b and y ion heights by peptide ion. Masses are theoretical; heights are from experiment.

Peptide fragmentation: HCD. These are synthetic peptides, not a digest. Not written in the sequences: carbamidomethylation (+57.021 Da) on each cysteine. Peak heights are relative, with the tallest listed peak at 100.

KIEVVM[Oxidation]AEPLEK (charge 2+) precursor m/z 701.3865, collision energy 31
	147.113[20] "y_1"
	242.186[14] "b_2"
	276.155[21] "y_2"
	358.704[2] "b_6(2+)"
	371.229[16] "b_3"
	389.239[5] "y_3"
	394.223[1] "b_7(2+)"
	417.207[2] "y_7(2+)"
	458.744[4] "b_8(2+)"
	466.742[4] "y_8(2+)"
	470.297[17] "b_4"
	486.292[100] "y_4"
	507.270[5] "b_9(2+)"
	569.366[16] "b_5"
	615.335[10] "y_5"
	637.339[2] "y_11(2+)"
	686.372[19] "y_6"
	716.401[5] "b_6"
	787.438[9] "b_7"
	833.407[26] "y_7"
	916.481[37] "b_8"
	932.476[35] "y_8"
	1013.534[2] "b_9"
	1031.544[22] "y_9"
	1126.618[11] "b_10"
	1160.587[48] "y_10"
	1255.660[8] "b_11"
	1273.671[18] "y_11"

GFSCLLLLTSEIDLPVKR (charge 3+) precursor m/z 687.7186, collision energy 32
	175.119[71] "y_1"
	205.097[77] "b_2"
	250.171[11] "y_4(2+)"
	292.129[25] "b_3"
	303.214[8] "y_2"
	306.713[7] "y_5(2+)"
	499.335[87] "y_4"
	528.806[28] "y_9(2+)"
	579.330[78] "y_10(2+)"
	612.419[78] "y_5"
	635.872[67] "y_11(2+)"
	692.414[72] "y_12(2+)"
	727.446[83] "y_6"
	748.956[48] "y_13(2+)"
	805.498[30] "y_14(2+)"
	840.530[52] "y_7"
	885.513[18] "y_15(2+)"
	929.029[20] "y_16(2+)"
	969.573[29] "y_8"
	1056.605[75] "y_9"
	1157.652[100] "y_10"
	1270.737[54] "y_11"
	1383.821[24] "y_12"

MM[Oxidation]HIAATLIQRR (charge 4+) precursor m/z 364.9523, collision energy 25
	175.119[8] "y_1"
	208.575[2] "b_3(2+)"
	286.685[6] "y_4(2+)"
	300.635[4] "b_5(2+)"
	343.227[15] "y_5(2+)"
	393.575[17] "y_10(3+)"
	393.751[40] "y_6(2+)"
	416.142[29] "b_3"
	428.230[1] "b_11(3+)"
	429.269[100] "y_7(2+)"
	442.587[58] "y_11(3+)"
	459.279[1] "y_3"
	464.788[99] "y_8(2+)"
	521.330[46] "y_9(2+)"
	529.226[7] "b_4"
	572.363[1] "y_4"
	589.859[8] "y_10(2+)"
	600.263[4] "b_5"

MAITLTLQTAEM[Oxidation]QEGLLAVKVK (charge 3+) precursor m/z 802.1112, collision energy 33
	147.113[37] "y_1"
	203.085[100] "b_2"
	246.181[22] "y_2"
	316.169[34] "b_3"
	374.276[63] "y_3"
	417.217[19] "b_4"
	473.345[24] "y_4"
	544.382[49] "y_5"
	657.466[27] "y_6"
	766.921[26] "y_14(2+)"
	827.571[49] "y_8"
	830.951[18] "y_15(2+)"
	887.493[19] "y_16(2+)"
	938.016[28] "y_17(2+)"
	956.614[19] "y_9"
	994.558[19] "y_18(2+)"
	1045.082[30] "y_19(2+)"
	1532.835[17] "y_14"